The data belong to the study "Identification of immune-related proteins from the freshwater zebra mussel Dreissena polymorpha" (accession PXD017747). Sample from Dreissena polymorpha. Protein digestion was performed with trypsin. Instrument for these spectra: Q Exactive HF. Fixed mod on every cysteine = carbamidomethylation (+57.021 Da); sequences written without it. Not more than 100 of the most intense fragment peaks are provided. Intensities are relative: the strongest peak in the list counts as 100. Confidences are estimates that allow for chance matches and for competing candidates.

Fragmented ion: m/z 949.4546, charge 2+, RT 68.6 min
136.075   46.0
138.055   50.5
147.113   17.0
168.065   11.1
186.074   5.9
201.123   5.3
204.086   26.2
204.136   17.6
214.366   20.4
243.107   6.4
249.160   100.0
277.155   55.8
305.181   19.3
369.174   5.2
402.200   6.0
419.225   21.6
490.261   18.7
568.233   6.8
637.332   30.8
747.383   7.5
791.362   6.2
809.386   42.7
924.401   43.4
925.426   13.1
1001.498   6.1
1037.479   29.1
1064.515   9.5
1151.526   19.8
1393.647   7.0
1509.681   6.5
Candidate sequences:
- YILDNQNLDGDFANTGK [99%]
Theoretical neutral mass: 1896.8854 Da | Share of listed intensity explained: 74% | Backbone bonds with an ion: 12 of 16 | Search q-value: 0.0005 | Protein match: Uncharacterized protein (DPMN_108715, A0A9D4K9F4) | Position in protein: 1075-1091 | Taxon: Dreissena polymorpha | Stretches of unproven order: Y1-I2, L3-D4, N5-Q6, G10-D11
Peak identities: 147.113 (y1+) | 204.136 (y2+) | 305.181 (y3+) | 419.225 (y4+) | 490.261 (y5+) | 637.332 (y6+) | 809.386 (y8+) | 924.401 (y9+) | 1037.479 (y10+) | 1151.526 (y11+) | 1393.647 (y13+) | 277.155 (b2+) | 402.200 (y4-NH3+) | 791.362 (y8-H2O+) | 249.160 (a2+) | 243.107 (int. NQ) | 136.075 (immonium Y)